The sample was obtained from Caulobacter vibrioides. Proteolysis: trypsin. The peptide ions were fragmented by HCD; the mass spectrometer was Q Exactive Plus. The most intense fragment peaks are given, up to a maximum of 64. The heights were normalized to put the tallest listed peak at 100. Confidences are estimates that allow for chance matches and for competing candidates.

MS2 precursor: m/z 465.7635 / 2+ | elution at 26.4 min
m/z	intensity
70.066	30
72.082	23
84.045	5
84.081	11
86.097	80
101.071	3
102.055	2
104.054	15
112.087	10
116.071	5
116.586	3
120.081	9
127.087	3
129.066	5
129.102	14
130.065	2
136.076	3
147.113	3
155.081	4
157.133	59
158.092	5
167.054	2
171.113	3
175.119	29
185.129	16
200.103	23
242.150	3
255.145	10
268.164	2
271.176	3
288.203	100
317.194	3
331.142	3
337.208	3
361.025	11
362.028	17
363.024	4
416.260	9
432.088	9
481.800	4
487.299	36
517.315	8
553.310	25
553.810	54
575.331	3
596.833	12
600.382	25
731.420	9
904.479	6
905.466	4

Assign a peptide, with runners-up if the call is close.
#1 AGAMLAVAAR: 99%

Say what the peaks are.
175.119 = y1, 317.194 = y3, 416.260 = y4, 487.299 = y5, 600.382 = y6, 731.420 = y7, 129.066 = b2, 200.103 = b3, 331.142 = b4, 158.092 = y1-NH3, 101.071 = a2, 242.150 = AVA internal, 72.082 = immonium V, 86.097 = immonium L/I, 104.054 = immonium M, 112.087 = immonium R-NH3

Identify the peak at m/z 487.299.
m/z 487.299 is assigned as y5, that is, the last 5 residues (AVAAR), charge 1+.